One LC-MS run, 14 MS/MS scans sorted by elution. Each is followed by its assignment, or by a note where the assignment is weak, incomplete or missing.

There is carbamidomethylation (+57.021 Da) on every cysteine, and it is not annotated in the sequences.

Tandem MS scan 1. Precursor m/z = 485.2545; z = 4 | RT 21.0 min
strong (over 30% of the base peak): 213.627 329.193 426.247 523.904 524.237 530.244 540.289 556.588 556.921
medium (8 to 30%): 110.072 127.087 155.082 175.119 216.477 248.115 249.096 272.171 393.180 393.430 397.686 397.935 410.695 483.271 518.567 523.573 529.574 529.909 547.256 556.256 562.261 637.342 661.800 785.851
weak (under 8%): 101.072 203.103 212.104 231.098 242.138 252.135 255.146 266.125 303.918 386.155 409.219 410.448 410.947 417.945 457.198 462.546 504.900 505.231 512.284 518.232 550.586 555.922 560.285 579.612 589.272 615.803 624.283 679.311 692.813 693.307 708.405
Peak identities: 175.119 [y1+ +R] | 272.171 [y2+ +P] | 483.271 [y4+ +NP] | 242.138 [y4++] | 540.289 [y5+ +G] | 637.342 [y6+ +P] | 212.104 [b2+ +NP] | 255.146 [y2-NH3+] | 110.072 [imm. H]
Candidate sequences:
  NPHLGKPWAANNPGNPPR as its M+1 isotope - good, 85%
Modified residues: none; Intensity explained: 15%; Cleavages seen: 6 of 17

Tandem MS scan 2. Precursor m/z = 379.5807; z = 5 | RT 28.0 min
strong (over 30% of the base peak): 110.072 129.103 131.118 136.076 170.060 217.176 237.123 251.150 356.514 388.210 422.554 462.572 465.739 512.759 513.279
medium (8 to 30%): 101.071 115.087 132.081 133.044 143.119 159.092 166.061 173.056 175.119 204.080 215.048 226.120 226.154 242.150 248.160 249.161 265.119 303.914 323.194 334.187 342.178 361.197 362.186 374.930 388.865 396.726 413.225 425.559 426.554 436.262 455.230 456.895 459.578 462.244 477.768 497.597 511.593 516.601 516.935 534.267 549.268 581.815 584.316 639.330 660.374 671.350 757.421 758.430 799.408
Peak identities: 175.119 [y1+ +R] | 323.194 [y5++] | 477.768 [y8++ +ATH] | 513.279 [y9++ +A] | 581.815 [y10++ +H] | 388.210 [y10+++] | 639.330 [y11++ +D] | 426.554 [y11+++] | 459.578 [y12+++ +V] | 497.597 [y13+++ +N] | 516.601 [y14+++ +G] | 204.080 [a2+] | 110.072 [imm. H] | 133.044 [imm. C(cam)] | 516.935 [y14+++ iso1]
Candidate sequences:
  ACDGNVDHAATHISNRR - firm, 99%
Modified residues: only the fixed ones; Precursor error: +0.6 ppm; Intensity explained: 28%; Cleavages seen: 9 of 16

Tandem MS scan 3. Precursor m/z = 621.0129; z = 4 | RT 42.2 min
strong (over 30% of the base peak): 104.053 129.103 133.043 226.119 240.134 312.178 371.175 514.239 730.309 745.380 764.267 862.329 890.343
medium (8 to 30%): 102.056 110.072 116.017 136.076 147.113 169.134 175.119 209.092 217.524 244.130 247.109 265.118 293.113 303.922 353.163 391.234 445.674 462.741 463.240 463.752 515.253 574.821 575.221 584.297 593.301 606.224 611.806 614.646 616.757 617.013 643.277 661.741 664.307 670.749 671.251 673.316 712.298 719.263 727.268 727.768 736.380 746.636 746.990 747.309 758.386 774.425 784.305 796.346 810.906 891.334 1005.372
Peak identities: 175.119 [y1+ +R] | 312.178 [y2+ +H] | 514.239 [y4+ +SD] | 643.277 [y5+ +E] | 730.309 [y6+ +S] | 890.343 [y7+ +C] | 445.674 [y7++] | 1005.372 [y8+ +D] | 764.267 [y13++] | 862.329 [y15++ +PV] | 575.221 [y15+++] | 746.636 [y19+++] | 244.130 [b2+ +DK] | 758.386 [b6+] | 593.301 [b11++] | 673.316 [b12++ +C] | 796.346 [b14++ +MD] | 712.298 [y6-H2O+] | 226.119 [b2-H2O+] | 584.297 [b11-H2O++] | 664.307 [b12-H2O++] | 616.757 [parent-NH3++++] | 102.056 [imm. E] | 104.053 [imm. M] | 110.072 [imm. H] | 133.043 [imm. C(cam)] | 136.076 [imm. Y] | 617.013 [parent-NH3++++ iso1]
Candidate sequences:
  DKTLYHPVSGSCMDCSESDHR - firm, 99%
Modified residues: only the fixed ones; Precursor error: +2.8 ppm; Intensity explained: 48%; Cleavages seen: 12 of 20

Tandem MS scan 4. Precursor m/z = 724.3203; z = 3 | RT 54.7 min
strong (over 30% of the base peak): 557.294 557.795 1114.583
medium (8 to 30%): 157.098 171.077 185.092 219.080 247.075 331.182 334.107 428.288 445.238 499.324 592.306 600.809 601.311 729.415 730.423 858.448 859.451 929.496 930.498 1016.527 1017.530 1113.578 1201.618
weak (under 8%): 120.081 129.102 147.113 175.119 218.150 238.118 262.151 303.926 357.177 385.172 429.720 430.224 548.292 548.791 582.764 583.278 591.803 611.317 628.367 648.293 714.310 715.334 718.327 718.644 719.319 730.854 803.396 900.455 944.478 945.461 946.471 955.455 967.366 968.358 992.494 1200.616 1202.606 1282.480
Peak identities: 175.119 [y1+ +R] | 331.182 [y5++] | 445.238 [y7++ +LD] | 582.764 [y9++ +CD] | 718.327 [y11++ +RD] | 185.092 [b2+ +SP] | 1282.480 [b10+] | 157.098 [a2+] | 718.644 [parent-NH3+++]
Candidate sequences:
  SPCYIDRDCDLDVACRR - good, 90%
Modified residues: only the fixed ones; Precursor error: +1.7 ppm; Intensity explained: 11%; Cleavages seen: 6 of 16
Likely also present: DMSPSAETEAPLAK/2 at m/z 723.84, with 147.113 [y1+] | 218.150 [y2+] | 247.075 [b2+] | 334.107 [b3+] | 428.288 [y4+] | 499.324 [y5+] | 628.367 [y6+] | 729.415 [y7+] | 929.496 [y9+] | 1016.527 [y10+] | 1113.578 [y11+] | 1200.616 [y12+]

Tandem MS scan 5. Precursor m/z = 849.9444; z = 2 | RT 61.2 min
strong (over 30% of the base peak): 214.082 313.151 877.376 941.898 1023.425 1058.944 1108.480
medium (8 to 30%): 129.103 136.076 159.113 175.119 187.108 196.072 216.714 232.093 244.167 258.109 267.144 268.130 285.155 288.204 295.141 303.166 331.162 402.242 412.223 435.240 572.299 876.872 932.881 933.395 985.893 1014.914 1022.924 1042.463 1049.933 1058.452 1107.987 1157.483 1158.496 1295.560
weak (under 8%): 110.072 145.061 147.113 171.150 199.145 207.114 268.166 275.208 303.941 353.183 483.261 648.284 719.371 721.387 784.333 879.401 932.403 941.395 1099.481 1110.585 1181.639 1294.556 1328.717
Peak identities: 147.113 [y1+ +K] | 244.167 [y2+ +P] | 1110.585 [y11+] | 1181.639 [y12+ +A] | 1328.717 [y13+ +F] | 721.387 [y14++ +L] | 258.109 [b2+ +EQ] | 129.103 [y1-H2O+] | 353.183 [b3-H2O+] | 719.371 [b14-H2O++]
Candidate sequences:
  EQLFAEEAGARPGVPK - good, 90%
Modified residues: none; Precursor error: +0.3 ppm; Intensity explained: 7%; Cleavages seen: 6 of 15
Likely also present: GSSVVAYEGQSWHDYCFHCKK/3 at m/z 849.04, with 145.061 [b2+] | 232.093 [b3+] | 275.208 [y2+] | 331.162 [b4+] | 435.240 [y3+] | 572.299 [y4+] | 879.401 [y6+] | 1042.463 [y7+] | 1157.483 [y8+] | 1294.556 [y9+]

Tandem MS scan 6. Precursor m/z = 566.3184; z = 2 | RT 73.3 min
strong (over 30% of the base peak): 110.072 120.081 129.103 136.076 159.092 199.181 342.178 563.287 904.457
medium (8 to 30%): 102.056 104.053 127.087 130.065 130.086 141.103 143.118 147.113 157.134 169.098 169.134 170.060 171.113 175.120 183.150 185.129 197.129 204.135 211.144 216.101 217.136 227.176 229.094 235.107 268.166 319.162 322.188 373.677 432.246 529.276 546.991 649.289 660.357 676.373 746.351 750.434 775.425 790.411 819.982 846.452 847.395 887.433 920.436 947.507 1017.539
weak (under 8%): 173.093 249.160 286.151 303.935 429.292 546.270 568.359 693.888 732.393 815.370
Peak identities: 147.113 [y1+ +K] | 204.135 [y2+ +G] | 775.425 [y7+] | 846.452 [y8+ +A] | 947.507 [y9+ +T] | 185.129 [b2+ +AL] | 129.103 [y1-H2O+] | 130.086 [y1-NH3+] | 268.166 [b3-H2O+] | 157.134 [a2+] | 102.056 [imm. E]
Candidate sequences:
  ALTAELDTLGK - good, 90%
Modified residues: none; Precursor error: +3.5 ppm; Intensity explained: 19%; Cleavages seen: 5 of 10

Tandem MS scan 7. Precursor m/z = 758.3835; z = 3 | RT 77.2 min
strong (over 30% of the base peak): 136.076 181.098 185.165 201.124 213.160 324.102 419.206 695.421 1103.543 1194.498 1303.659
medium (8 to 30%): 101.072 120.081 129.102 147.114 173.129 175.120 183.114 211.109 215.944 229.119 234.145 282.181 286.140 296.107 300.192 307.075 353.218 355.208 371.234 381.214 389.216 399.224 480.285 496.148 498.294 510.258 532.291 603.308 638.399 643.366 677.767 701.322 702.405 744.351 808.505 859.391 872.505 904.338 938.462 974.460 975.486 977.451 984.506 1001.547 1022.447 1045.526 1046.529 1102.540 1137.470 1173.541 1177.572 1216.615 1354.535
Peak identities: 175.120 [y1+ +R] | 419.206 [y3+ +PM(+15.99)] | 532.291 [y4+ +I] | 702.405 [y6+ +GI] | 872.505 [y8+ +IG] | 1001.547 [y9+ +E] | 229.119 [b2+ +EV] | 286.140 [b3+ +G] | 399.224 [b4+ +L] | 498.294 [b5+ +V] | 701.322 [b12++] | 355.208 [y3-CH4SO+] | 638.399 [y6-CH4SO+] | 695.421 [y7-CH4SO+] | 808.505 [y8-CH4SO+] | 211.109 [b2-H2O+] | 381.214 [b4-H2O+] | 480.285 [b5-H2O+] | 201.124 [a2+] | 101.072 [imm. Q]
Candidate sequences:
  EVGLVCKNEDQEIGGIIPM(+15.99)R - firm, 99%
Modified residues: oxidation on M19; Precursor error: +4.2 ppm; Intensity explained: 31%; Cleavages seen: 10 of 19
Likely also present: YCGDYDSFFESK/2 at m/z 759.30, with 147.114 [y1+] | 234.145 [y2+] | 324.102 [b2+] | 496.148 [b4+] | 510.258 [y4+] | 859.391 [y7+] | 1022.447 [y8+] | 1137.470 [y9+] | 1194.498 [y10+] | 1354.535 [y11+]

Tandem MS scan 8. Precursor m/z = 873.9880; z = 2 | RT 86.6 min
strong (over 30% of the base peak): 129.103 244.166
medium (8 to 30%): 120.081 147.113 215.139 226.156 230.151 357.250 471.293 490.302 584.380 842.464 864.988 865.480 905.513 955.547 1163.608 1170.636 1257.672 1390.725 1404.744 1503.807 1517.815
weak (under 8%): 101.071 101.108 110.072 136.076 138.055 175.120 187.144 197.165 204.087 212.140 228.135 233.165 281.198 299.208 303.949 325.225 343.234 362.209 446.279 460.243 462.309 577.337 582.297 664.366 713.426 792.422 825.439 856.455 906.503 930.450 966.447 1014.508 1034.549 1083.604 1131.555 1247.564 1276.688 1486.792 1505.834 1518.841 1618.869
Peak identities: 147.113 [y1+ +K] | 244.166 [y2+ +P] | 357.250 [y3+ +L] | 471.293 [y4+ +N] | 584.380 [y5+ +L] | 713.426 [y6+ +E] | 842.464 [y7+ +E] | 955.547 [y8+ +I] | 1083.604 [y9+ +Q] | 1170.636 [y10+ +S] | 1257.672 [y11+ +S] | 1404.744 [y12+ +F] | 1517.815 [y13+ +L] | 1618.869 [y14+ +T] | 230.151 [b2+ +KT] | 343.234 [b3+ +L] | 490.302 [b4+ +F] | 577.337 [b5+ +S] | 664.366 [b6+ +S] | 792.422 [b7+ +Q] | 905.513 [b8+ +I] | 1034.549 [b9+ +E] | 1163.608 [b10+ +E] | 582.297 [b10++] | 1276.688 [b11+ +L] | 1390.725 [b12+ +N] | 1503.807 [b13+ +L] | 129.103 [y1-H2O+] | 226.156 [y2-H2O+] | 825.439 [y7-NH3+] | 212.140 [b2-H2O+] | 325.225 [b3-H2O+] | 1486.792 [b13-NH3+] | 101.108 [a1+] | 462.309 [a4+] | 864.988 [parent-H2O++] | 865.480 [parent-NH3++] | 187.144 [internal-TL-CO] | 215.139 [internal-TL] | 228.135 [internal-LN] | 362.209 [internal-TLF] | 101.071 [imm. Q] | 120.081 [imm. F]
Candidate sequences:
  KTLFSSQIEELNLPK - firm, 99%
Modified residues: none; Precursor error: +2.9 ppm; Intensity explained: 84%; Cleavages seen: 14 of 14

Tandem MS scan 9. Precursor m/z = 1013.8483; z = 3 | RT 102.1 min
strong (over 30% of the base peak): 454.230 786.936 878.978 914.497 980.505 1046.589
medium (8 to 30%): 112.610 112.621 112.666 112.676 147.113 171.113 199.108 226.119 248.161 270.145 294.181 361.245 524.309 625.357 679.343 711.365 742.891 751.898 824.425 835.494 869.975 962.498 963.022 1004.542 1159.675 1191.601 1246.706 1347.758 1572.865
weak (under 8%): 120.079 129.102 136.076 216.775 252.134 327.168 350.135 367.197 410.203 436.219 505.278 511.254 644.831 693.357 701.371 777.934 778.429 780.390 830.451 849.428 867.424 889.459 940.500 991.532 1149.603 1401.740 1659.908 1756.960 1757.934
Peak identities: 147.113 [y1+ +K] | 889.459 [y8+] | 1149.603 [y10+ +FI] | 350.135 [b3+ +SDF] | 129.102 [y1-H2O+] | 120.079 [imm. F] | 136.076 [imm. Y]
Candidate sequences:
  SDFVKDYPRPIMPNMVFIGGINCLQK - tentative, 60%
Likely also present: TPAPSPQTSLPNPITYLTK/2 at m/z 1013.55, with 199.108 [b2+] | 248.161 [y2+] | 270.145 [b3+] | 361.245 [y3+] | 367.197 [b4+] | 454.230 [b5+] | 524.309 [y4+] | 625.357 [y5+] | 679.343 [b7+] | 780.390 [b8+] | 835.494 [y7+] | 867.424 [b9+] | 980.505 [b10+] | 1046.589 [y9+] | 1159.675 [y10+] | 1191.601 [b12+] | 1246.706 [y11+] | 1347.758 [y12+] | 1401.740 [b14+] | 1572.865 [y14+]

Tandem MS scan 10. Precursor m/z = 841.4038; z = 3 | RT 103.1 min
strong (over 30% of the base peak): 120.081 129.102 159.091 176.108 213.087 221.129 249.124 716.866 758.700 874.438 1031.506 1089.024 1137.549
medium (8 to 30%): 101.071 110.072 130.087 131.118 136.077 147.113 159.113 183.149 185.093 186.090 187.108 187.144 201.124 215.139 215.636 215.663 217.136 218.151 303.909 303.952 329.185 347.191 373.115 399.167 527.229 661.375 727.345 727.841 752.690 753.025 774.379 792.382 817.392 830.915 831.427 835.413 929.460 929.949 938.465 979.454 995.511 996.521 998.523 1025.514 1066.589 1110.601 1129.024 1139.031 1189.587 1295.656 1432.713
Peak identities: 147.113 [y1+ +K] | 218.151 [y2+ +A] | 347.191 [y3+ +E] | 979.454 [y8+] | 1189.587 [y10+ +PL] | 1432.713 [y12+ +SR] | 716.866 [y12++] | 774.379 [y13++ +D] | 830.915 [y14++ +L] | 874.438 [y15++ +S] | 938.465 [y16++ +Q] | 1031.506 [y17++ +W] | 1089.024 [y18++ +D] | 1137.549 [y19++ +P] | 758.700 [y19+++] | 792.382 [y20+++ +T] | 249.124 [b2+ +FT] | 129.102 [y1-H2O+] | 130.087 [y1-NH3+] | 201.124 [y2-NH3+] | 329.185 [y3-H2O+] | 929.460 [y16-H2O++] | 929.949 [y16-NH3++] | 1129.024 [y19-NH3++] | 221.129 [a2+] | 835.413 [parent-H2O+++] | 185.093 [internal-PS] | 213.087 [internal-PD] | 399.167 [internal-PDW] | 527.229 [internal-PDWQ] | 727.345 [internal-PDWQSL] | 101.071 [imm. Q] | 120.081 [imm. F] | 159.091 [imm. W]
Candidate sequences:
  FTPDWQSLDSRPLPSWFDEAK - firm, 99%
Modified residues: none; Precursor error: -0.7 ppm; Intensity explained: 70%; Cleavages seen: 14 of 20

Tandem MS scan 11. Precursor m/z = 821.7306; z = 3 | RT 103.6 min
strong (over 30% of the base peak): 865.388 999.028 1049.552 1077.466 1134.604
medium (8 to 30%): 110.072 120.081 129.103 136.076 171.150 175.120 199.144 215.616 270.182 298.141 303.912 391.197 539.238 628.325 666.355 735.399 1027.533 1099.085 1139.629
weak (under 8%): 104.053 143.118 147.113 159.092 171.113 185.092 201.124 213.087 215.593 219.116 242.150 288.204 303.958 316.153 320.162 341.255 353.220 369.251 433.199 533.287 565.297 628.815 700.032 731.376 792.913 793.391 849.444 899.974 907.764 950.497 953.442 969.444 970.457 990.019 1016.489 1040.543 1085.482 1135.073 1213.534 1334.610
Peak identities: 175.120 [y1+ +R] | 865.388 [y7+] | 433.199 [y7++] | 1077.466 [y9+ +PD] | 539.238 [y9++] | 1334.610 [y12+ +GSL] | 731.376 [b6+] | 1016.489 [b9+ +PGM] | 565.297 [b10++ +I] | 298.141 [b3-CH4SO+] | 628.815 [b12-NH3++] | 219.116 [a2+] | 104.053 [imm. M] | 120.081 [imm. F]
Candidate sequences:
  M(+15.99)VDQKLPGMIGSLPDPFGEEMR - fair, 75%
  MVDQKLPGM(+15.99)IGSLPDPFGEEMR - speculative, 10%

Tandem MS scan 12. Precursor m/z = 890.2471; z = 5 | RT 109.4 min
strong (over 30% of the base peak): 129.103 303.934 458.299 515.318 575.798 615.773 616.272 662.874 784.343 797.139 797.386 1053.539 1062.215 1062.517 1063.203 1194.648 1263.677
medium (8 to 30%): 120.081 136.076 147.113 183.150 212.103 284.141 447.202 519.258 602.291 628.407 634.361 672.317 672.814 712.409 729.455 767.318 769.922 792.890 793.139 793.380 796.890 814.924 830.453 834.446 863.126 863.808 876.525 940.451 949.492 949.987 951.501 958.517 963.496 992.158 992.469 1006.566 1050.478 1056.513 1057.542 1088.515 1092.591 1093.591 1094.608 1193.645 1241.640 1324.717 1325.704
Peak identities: 830.453 [y6+] | 958.517 [y7+ +Q] | 634.361 [y10++ +PIV] | 662.874 [y11++ +G] | 712.409 [y12++ +V] | 769.922 [y13++ +D] | 834.446 [y14++ +E] | 949.492 [y16++ +TE] | 793.380 [b8+] | 940.451 [b9+ +F] | 1053.539 [b10+ +L] | 575.798 [b11++ +P] | 1263.677 [b12+ +I] | 129.103 [a2+] | 120.081 [imm. F] | 136.076 [imm. Y] | 949.987 [y16++ iso1]
Candidate sequences:
  GVSSPDHIFLPIPNWEYKENPETEEDVGPIVQHIYELR - good, 90%
Modified residues: none; Precursor error: +4.1 ppm; Intensity explained: 29%; Cleavages seen: 13 of 37
Likely also present: QGTHCTVPWYIMTSEFTLGPTIK/3 at m/z 889.77, with 147.113 [y1+] | 458.299 [y4+] | 515.318 [y5+] | 628.407 [y6+] | 729.455 [y7+] | 784.343 [b7+] | 876.525 [y8+] | 1092.591 [y10+] | 1193.645 [y11+]

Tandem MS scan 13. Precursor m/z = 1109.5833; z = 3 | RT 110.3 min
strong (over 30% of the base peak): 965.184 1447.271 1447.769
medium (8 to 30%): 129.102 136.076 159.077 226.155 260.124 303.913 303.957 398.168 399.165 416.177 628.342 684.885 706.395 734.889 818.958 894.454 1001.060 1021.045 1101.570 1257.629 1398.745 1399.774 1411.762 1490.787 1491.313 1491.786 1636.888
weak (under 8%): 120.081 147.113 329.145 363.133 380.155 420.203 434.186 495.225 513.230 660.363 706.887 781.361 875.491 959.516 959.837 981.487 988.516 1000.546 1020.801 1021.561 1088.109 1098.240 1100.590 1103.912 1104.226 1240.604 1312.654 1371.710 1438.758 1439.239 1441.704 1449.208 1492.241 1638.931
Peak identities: 147.113 [y1+ +K] | 660.363 [y6+] | 1411.762 [y12+] | 818.958 [y14++ +PK] | 875.491 [y15++ +I] | 1000.546 [y17++ +SY] | 1398.745 [y24++] | 1447.271 [y25++ +P] | 1490.787 [y26++ +S] | 159.077 [b2+ +TG] | 260.124 [b3+ +T] | 434.186 [b5+ +SS] | 129.102 [y1-H2O+] | 1438.758 [y25-NH3++] | 329.145 [b4-H2O+] | 416.177 [b5-H2O+] | 513.230 [b6-H2O+] | 1103.912 [parent-NH3+++] | 136.076 [imm. Y] | 1447.769 [y25++ iso1]
Candidate sequences:
  TGTSSPPSEQELLSYIPKPLQWQVNTANIK - good, 90%
Modified residues: none; Precursor error: +2.6 ppm; Intensity explained: 40%; Cleavages seen: 11 of 29

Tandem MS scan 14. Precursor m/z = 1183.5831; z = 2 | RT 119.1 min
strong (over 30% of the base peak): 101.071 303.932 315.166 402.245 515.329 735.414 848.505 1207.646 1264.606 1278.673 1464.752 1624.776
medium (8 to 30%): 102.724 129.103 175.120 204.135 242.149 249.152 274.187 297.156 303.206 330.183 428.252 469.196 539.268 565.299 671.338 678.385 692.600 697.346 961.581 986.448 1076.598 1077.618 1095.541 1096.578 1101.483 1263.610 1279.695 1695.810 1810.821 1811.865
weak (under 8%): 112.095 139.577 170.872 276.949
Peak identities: 175.120 [y1+ +R] | 274.187 [y2+ +V] | 402.245 [y3+ +Q] | 515.329 [y4+ +L] | 678.385 [y5+ +Y] | 735.414 [y6+ +G] | 848.505 [y7+ +L] | 961.581 [y8+ +L] | 1076.598 [y9+ +D] | 1207.646 [y10+ +M] | 1278.673 [y11+ +A] | 1464.752 [y13+ +GE] | 1624.776 [y14+ +C] | 1695.810 [y15+ +A] | 1810.821 [y16+ +D] | 315.166 [b3+ +VSQ] | 428.252 [b4+ +L] | 671.338 [b6+ +QD] | 297.156 [b3-H2O+] | 242.149 [internal-QL] | 101.071 [imm. Q]
Candidate sequences:
  VSQLQDACGEAMDLLGYLQVR - firm, 99%
Modified residues: only the fixed ones; Precursor error: +4.7 ppm; Intensity explained: 60%; Cleavages seen: 17 of 20

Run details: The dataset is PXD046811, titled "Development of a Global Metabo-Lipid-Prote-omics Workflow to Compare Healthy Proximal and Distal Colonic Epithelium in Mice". Organism(s): Mus musculus. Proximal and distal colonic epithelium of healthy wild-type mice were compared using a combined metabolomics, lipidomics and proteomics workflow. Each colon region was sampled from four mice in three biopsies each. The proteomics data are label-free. Conditions of this sample: genotype: wild type; health: healthy. Digestion enzyme: trypsin. Fragmentation: HCD; instrument: Q Exactive HF-X.